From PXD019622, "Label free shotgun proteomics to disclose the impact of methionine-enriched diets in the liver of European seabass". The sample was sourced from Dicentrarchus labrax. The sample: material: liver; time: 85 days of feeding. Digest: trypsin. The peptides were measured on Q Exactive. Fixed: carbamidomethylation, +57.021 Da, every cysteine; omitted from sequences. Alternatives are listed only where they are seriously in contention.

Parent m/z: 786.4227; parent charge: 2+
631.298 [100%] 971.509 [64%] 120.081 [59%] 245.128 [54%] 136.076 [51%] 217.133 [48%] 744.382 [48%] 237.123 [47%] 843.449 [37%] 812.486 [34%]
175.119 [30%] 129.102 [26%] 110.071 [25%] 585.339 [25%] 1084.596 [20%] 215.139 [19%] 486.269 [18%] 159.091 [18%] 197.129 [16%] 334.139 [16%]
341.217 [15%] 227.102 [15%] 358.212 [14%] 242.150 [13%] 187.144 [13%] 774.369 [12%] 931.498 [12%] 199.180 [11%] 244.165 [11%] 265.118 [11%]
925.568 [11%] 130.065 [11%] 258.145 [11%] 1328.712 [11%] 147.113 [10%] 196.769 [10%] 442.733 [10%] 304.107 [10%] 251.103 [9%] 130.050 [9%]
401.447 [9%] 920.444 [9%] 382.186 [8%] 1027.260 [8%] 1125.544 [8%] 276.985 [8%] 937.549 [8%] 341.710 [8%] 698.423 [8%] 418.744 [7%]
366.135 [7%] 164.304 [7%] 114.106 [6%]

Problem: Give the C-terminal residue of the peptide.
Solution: It is arginine (R).

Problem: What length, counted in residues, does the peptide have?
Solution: 14 amino acid residues.

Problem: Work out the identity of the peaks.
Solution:
mz,ion
175.119,y1 +R
631.298,y5
744.382,y6 +I
843.449,y7 +V
971.509,y8 +Q
1084.596,y9 +I
1328.712,y11 +PF
341.217,int. IQV
358.212,int. PFI
486.269,int. PFIQ
585.339,int. PFIQV
698.423,int. PFIQVI
120.081,immonium F

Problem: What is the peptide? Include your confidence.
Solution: SGVPFIQVIPCAQR (0.99)

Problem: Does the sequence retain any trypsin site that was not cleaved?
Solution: None were missed.

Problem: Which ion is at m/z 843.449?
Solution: Identity of m/z 843.449: y7 - the last 7 residues (VIPCAQR), charge 1+.

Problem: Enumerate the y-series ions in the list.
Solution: y1, y5, y6, y7, y8, y9 and y11.